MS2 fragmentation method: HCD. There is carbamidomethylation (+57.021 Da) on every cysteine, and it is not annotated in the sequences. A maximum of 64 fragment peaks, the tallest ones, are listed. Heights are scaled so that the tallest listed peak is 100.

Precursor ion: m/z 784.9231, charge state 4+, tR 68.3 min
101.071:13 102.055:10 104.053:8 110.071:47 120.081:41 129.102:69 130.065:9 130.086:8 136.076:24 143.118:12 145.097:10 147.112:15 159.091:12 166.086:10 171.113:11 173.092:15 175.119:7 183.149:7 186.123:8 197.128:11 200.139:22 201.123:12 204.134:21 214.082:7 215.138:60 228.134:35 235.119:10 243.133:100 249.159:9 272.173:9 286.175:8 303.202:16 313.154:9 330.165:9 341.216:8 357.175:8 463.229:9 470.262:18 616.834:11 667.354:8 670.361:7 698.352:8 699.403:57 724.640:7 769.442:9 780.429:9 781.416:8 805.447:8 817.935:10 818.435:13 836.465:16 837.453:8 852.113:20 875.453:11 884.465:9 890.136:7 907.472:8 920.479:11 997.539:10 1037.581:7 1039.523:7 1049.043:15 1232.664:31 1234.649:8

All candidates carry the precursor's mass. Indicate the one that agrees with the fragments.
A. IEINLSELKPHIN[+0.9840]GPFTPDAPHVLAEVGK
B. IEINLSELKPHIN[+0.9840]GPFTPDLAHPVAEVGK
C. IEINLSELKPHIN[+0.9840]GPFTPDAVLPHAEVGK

The peptide is IEINLSELKPHIN[+0.9840]GPFTPDLAHPVAEVGK (B). The matched b and y ions number 14 for A, 16 for B and 14 for C.

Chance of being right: 99%
Marked peaks: b2 243.133, y1-H2O 129.102, a2 215.138, y7 699.403, imm. H 110.071, imm. F 120.081, int. IN 228.134, y12 1232.664, int. IN-CO 200.139, y2 204.134, y24+++ 852.113, b4 470.262, y8 836.465, y3 303.202, y20++ 1049.043, y1 147.112, y16++ M+1 818.435, int. VA-CO 143.118, int. LS 201.123, y12++ 616.834, y17++ 875.453, int. PV 197.128, int. VA 171.113, y16++ 817.935, b28+++ 997.539, imm. E 102.055, int. PH 235.119, b14++ 780.429, int. LSE 330.165, int. PHIN[+0.9840] 463.229, y1-NH3 130.086, b7-H2O 781.416, y3-NH3 286.175, y13++ 667.354, int. INL 341.216, y2-H2O 186.123, int. EIN 357.175